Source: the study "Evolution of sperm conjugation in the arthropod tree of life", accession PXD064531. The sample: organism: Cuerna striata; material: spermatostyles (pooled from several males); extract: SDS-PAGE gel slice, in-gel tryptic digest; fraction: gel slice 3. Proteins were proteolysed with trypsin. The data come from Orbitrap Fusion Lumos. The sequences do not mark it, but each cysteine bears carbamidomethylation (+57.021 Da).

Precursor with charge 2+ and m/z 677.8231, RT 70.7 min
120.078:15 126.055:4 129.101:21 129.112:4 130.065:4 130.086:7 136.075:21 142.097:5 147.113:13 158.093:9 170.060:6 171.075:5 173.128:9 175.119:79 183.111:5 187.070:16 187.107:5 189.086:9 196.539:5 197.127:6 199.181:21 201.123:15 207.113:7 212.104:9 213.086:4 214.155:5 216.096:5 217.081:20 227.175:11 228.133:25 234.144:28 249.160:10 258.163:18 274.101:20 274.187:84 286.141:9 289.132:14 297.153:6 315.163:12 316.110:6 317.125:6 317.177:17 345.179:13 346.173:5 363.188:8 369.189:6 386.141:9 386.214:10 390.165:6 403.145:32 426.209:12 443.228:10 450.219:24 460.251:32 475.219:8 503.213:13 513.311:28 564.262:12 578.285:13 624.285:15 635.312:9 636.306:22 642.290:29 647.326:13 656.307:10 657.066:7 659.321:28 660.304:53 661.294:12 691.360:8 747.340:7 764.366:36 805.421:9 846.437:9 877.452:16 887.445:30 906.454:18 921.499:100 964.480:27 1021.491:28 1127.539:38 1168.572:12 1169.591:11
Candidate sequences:
1. WFDTNLSNTTR | high, 90%
Modifications: none; Formula: C59H87N17O20; Theoretical neutral mass: 1353.6313 Da; Error: +0.2 ppm; Intensity explained: 14%; Cleavages seen: 7 of 10; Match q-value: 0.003; Stretches of unproven order: S7-T10
Identified fragments: {"175.119": "y1", "578.285": "y5", "691.360": "y6", "805.421": "y7", "906.454": "y8", "1021.491": "y9", "1168.572": "y10", "158.093": "y1-NH3", "120.078": "immonium F", "129.112": "immonium R"}
Likely co-fragmented peptide: LLYSIQSYPNR [z=2] - b2 227.175, y3 386.214, y5 636.306, y6 764.366, y7 877.452, y8 964.480, y9 1127.539